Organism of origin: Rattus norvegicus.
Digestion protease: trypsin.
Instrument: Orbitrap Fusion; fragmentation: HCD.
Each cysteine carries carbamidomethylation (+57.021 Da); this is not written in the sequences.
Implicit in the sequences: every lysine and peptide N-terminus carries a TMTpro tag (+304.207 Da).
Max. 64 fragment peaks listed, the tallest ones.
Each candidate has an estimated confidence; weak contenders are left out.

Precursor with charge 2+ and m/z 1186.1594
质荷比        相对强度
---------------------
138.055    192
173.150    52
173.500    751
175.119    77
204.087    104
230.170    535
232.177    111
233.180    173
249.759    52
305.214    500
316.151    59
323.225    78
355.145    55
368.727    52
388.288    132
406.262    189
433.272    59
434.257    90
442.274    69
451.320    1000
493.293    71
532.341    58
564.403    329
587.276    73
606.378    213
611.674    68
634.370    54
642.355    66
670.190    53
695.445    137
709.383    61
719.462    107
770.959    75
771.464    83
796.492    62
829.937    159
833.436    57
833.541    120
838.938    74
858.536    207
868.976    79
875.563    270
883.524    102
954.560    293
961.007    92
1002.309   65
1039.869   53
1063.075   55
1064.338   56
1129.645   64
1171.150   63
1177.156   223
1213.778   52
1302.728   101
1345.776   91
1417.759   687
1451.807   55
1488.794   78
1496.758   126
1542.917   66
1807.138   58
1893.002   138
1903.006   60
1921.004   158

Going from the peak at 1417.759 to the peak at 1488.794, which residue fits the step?
The gap amounts to 71.035; the matching residue is alanine (A) at residue mass 71.037.

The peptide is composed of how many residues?
It has 17 residues.

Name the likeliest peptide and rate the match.
TSILRPGGSEDASTMLK (very high)

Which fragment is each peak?
intact tag 305.214
b1 406.262
y1 451.320
b2 493.293
y2 564.403
b3 606.378
y3 695.445
b11^2 709.383
b4 719.462
y4 796.492
b14-H2O^2 829.937
b14^2 838.938
b5-NH3 858.536
b5 875.563
y5 883.524
y6 954.560
b16^2 961.007
p-H2O^2 1177.156
b10 1302.728
b11 1417.759
b12 1488.794
y12 1496.758
a16 1893.002
b16-H2O 1903.006
b16 1921.004

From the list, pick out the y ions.
y1, y2, y3, y4, y5, y6 and y12.

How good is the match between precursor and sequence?
The deviation from the calculated m/z of 1186.1610 is -1.3 ppm.

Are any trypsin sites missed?
The peptide contains none.